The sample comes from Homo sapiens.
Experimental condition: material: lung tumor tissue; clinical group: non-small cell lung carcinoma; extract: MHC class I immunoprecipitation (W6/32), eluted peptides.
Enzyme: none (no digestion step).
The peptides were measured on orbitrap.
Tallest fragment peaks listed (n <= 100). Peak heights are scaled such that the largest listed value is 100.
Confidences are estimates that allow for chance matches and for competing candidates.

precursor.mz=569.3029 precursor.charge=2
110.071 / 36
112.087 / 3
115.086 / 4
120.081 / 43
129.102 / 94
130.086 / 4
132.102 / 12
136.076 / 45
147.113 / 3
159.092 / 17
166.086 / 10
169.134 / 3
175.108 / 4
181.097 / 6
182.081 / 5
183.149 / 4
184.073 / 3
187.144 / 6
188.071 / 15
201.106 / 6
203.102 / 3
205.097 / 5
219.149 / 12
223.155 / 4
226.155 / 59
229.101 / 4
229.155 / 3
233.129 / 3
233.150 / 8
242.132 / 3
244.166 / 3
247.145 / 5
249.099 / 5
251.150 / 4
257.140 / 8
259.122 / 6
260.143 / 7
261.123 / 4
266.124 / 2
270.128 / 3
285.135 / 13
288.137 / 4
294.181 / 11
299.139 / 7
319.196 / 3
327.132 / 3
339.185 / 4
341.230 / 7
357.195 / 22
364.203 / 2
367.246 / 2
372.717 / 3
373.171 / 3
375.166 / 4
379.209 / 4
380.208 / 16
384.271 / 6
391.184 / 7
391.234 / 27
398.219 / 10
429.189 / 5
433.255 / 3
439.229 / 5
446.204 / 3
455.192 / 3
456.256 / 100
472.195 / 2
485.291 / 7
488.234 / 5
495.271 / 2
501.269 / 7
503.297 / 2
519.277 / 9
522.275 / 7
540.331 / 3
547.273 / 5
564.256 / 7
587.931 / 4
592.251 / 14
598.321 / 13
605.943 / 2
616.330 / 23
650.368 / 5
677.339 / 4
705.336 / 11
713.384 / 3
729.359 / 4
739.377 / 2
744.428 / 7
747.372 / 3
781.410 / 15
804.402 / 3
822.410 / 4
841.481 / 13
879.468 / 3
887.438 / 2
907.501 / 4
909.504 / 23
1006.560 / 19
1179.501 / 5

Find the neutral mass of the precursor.
1136.591 Da, found by subtracting 1.00728 from the m/z and multiplying the difference by 2.

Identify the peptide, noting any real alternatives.
  MPKMKMPKF	0.99

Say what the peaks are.
Imm-F: 120.081
y1: 166.086
a2: 201.106
b2: 229.101
y2: 294.181
b3-H2O: 339.185
b3: 357.195
int. MKM: 391.184
y3: 391.234
int. PKMK: 485.291
b4: 488.234
y8-NH3^2: 495.271
int. KMKM: 519.277
y4: 522.275
b5-H2O: 598.321
b5: 616.330
y5: 650.368
int. PKMKMP: 713.384
b6-H2O: 729.359
b6: 747.372
y6: 781.410
y7: 909.504
y8: 1006.560

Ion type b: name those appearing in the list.
b2, b3, b4, b5 and b6.

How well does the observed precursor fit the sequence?
Using the theoretical m/z of 569.3027, one obtains an error of +0.3 ppm.